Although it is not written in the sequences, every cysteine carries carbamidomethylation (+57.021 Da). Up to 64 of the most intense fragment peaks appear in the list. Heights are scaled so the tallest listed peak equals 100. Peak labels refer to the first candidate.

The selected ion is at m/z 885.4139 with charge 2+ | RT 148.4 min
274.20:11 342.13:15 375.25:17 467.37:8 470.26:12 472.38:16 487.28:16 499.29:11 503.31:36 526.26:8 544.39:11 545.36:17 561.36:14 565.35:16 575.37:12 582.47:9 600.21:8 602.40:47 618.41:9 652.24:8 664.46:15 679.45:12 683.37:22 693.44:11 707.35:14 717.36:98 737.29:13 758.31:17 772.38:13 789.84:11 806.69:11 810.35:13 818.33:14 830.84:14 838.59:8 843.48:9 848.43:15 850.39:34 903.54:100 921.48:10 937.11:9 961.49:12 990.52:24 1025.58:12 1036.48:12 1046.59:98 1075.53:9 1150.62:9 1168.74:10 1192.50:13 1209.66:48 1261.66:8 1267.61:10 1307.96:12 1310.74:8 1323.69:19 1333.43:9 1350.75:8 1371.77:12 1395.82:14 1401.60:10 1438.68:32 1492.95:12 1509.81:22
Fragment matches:
- y3+, 375.25
- y4+, 503.31
- b5-NH3+, 544.39
- b5+, 561.36
- y5+, 602.40
- b6-NH3+, 707.35
- y6+, 717.36
- b7-NH3+, 850.39
- y7+, 903.54
- a8+, 1025.58
- b8-NH3+, 1036.48
- y8+, 1046.59
- b9-H2O+, 1150.62
- y9+, 1209.66
- b10+, 1267.61
- y10+, 1323.69
- b11+, 1395.82
- y11+, 1438.68
- y12+, 1509.81
Call: FLADNYE(+14.02)WDVQEAR
Confidence in the match: highly likely, 90%
PTMs: methylation on E7
Molecular formula: C80H112N20O26
Calculated monoisotopic mass: 1768.8057 Da
Intensity explained: 55%
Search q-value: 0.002
Measured neutral mass: 1768.813 Da

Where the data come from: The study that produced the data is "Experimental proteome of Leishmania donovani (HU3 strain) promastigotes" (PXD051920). Organism of origin: Leishmania donovani. Experimental condition: strain: HU3; material: promastigote cells; time: mid-logarithmic growth phase; medium: RPMI with 10% fetal bovine serum and hemin. For digestion, trypsin was used. Mass spectrometer: LTQ Orbitrap Velos. MS2 resolution: low (0.5 m/z tolerance).